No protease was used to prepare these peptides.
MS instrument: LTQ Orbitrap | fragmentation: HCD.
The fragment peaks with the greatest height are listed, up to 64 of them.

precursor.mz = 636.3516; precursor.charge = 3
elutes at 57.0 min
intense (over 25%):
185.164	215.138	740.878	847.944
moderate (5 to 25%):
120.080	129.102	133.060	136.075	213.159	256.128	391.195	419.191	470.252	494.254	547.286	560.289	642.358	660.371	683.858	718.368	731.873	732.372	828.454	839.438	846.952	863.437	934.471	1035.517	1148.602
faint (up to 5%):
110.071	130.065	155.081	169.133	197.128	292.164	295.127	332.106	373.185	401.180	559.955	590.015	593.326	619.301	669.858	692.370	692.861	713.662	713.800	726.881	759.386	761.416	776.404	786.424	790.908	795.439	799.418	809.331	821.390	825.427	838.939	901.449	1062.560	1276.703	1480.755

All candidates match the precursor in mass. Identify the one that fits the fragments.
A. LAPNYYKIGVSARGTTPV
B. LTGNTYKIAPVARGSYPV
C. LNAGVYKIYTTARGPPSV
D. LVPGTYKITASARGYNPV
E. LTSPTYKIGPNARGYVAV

LVPGTYKITASARGYNPV, candidate D. Matches (b and y ions) = 2 for A, 3 for B, 0 for C, 11 for D and 2 for E.

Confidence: almost certain
Labelled peaks: 136.075 = immonium Y, 155.081 = int PG, 185.164 = a2, 197.128 = y2-H2O, 213.159 = b2, 215.138 = y2, 256.128 = int PGT, 292.164 = int YK, 419.191 = int PGTY, 547.286 = int PGTYK, 593.326 = b12-NH3++, 660.371 = int PGTYKI, 776.404 = y7, 790.908 = y15-NH3++, 799.418 = y15++, 838.939 = y16-H2O++, 839.438 = y16-NH3++, 846.952 = b16++, 847.944 = y16++, 863.437 = y8, 934.471 = y9, 1035.517 = y10, 1148.602 = y11, 1276.703 = y12